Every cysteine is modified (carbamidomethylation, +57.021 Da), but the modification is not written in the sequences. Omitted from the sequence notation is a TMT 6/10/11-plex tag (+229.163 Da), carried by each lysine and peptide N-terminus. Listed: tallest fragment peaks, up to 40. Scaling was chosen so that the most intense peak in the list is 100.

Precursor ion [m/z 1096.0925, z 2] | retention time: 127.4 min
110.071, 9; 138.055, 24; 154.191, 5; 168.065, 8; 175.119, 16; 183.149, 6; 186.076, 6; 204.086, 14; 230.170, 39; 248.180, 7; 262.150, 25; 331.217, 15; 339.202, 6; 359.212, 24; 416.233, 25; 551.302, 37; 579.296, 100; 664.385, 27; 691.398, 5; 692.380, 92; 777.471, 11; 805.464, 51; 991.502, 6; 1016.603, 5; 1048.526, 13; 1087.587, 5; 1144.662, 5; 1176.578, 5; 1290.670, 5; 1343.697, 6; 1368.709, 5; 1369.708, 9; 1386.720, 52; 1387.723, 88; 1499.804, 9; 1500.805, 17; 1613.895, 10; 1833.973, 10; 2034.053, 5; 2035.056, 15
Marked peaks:
ion	m/z
y1+	175.119
tag ion	230.170
y2+	262.150
a1+	331.217
int(PLQ)	339.202
b1+	359.212
b2+	416.233
a3+	551.302
b3+	579.296
a4+	664.385
b4+	692.380
a5+	777.471
b5+	805.464
y9+	991.502
y10+	1048.526
prec-NH3++	1087.587
y11+	1176.578
y13-H2O+	1368.709
y13+	1386.720
y13+ isotope	1387.723
y14+	1499.804
y14+ isotope	1500.805
Peptide call: EGYIIPLQGPSLTTTESR, probability 0.99
Chemical formula: C94[13C]4H160N23[15N]O32 | Bonds covered: 10 of 17 | Organism: Mus musculus | Precursor neutral mass: 2190.170 Da | Stretches of unproven order: P6-L7, P10-E16

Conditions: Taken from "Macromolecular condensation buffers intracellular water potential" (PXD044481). Sampled organism(s): Mus musculus. The sample: material: primary lung fibroblasts; tmt channels: control, hypoosmotic, hyperosmotic, low temperature, high temperature (duplicates) mixed in one run. Proteins were subjected to digestion with trypsin. Spectra were recorded on Q Exactive using HCD fragmentation.